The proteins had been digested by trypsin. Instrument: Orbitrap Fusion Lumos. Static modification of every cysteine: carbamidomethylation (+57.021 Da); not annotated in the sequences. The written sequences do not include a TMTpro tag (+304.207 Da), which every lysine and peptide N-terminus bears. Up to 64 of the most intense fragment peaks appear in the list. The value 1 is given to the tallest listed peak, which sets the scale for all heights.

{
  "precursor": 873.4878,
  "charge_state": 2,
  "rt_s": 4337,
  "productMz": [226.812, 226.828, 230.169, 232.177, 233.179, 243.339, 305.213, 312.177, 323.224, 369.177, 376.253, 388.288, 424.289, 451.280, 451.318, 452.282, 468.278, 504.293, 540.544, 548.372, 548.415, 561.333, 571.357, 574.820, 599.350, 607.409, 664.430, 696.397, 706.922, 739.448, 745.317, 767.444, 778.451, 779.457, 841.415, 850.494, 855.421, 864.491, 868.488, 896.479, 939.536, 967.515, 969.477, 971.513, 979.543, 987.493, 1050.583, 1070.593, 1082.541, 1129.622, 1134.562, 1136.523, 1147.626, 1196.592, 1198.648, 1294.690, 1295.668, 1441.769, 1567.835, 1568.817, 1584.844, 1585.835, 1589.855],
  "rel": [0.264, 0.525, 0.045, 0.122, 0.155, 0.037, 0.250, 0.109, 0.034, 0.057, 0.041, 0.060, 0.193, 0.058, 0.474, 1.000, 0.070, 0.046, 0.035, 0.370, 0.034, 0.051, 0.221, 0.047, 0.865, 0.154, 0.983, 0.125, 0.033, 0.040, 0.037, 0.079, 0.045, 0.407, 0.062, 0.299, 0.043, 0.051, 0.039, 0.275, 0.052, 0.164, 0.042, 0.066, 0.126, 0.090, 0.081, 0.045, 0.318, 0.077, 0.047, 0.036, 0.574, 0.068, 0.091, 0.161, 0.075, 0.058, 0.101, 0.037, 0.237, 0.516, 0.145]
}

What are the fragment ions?
y1 at 451.318; y3 at 607.409; y4 at 664.430; y5 at 779.457; y6 at 850.494; y7 at 979.543; y8 at 1050.583; y9 at 1147.626; y10 at 1294.690; b1 at 452.282; b2 at 599.350; b3 at 696.397; b4 at 767.444; b5 at 896.479; b6 at 967.515; b7 at 1082.541; b9 at 1196.592; b10 at 1295.668; y9-18 at 1129.622; a1 at 424.289; a2 at 571.357; a4 at 739.448; a5 at 868.488; parent-18(2+) at 864.491; internal PAEA at 369.177; cleaved tag at 305.213

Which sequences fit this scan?
FFPAEAN[Deamidated]GGVK
P(correct): 99%

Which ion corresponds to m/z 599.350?
m/z 599.350 is identified as b2, representing the first 2 residues (FF), charge 1+.

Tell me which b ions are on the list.
b1, b2, b3, b4, b5, b6, b7, b9 and b10.

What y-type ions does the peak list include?
y1, y3, y4, y5, y6, y7, y8, y9 and y10.

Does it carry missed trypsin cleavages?
None were missed.